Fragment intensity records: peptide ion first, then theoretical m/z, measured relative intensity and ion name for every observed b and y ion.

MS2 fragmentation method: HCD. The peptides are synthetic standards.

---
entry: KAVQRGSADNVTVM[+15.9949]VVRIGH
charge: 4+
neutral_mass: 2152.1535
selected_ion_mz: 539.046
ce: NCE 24
mz_array: [156.077,213.098,326.182,409.886,414.231,414.233,457.246,463.766,482.283,491.921,514.289,524.272,563.802,581.352,610.000,614.326,618.992,620.845,647.695,652.014,663.860,666.702,675.693,680.420,737.378,827.456,926.524]
intensity_array: [37,8,5,11,32,32,22,28,10,21,41,6,41,30,11,52,9,10,8,32,38,50,100,34,19,32,8]
annotation: ["y1","y2","y3","b12 3+","y7 2+","y11 3+","b9 2+","y8 2+","y4","b14 3+","y9 2+","y15 3+","b11 2+","y5","b17 3+","b12 2+","y17 3+","y11 2+","b18 3+","y18 3+","b13 2+","b19 3+","y19 3+","y6","b14 2+","y7","y8"]

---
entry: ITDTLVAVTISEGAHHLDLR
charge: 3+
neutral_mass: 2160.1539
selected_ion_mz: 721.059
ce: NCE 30
mz_array: [288.203,330.166,544.298,624.328,674.852,724.386,759.905,790.432,809.439,865.981,916.505,918.490,1134.565]
intensity_array: [70,9,10,15,38,40,71,10,100,42,42,15,31]
annotation: ["y2","b3","b5","y11 2+","y12 2+","y13 2+","y14 2+","y6","y15 2+","y16 2+","y17 2+","y8","y10"]

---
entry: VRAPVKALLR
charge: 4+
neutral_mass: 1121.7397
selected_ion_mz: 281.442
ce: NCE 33
mz_array: [175.119,256.177,288.203,327.214,401.287,472.324,600.419]
intensity_array: [93,64,32,37,39,100,47]
annotation: ["y1","b2","y2","b3","y3","y4","y5"]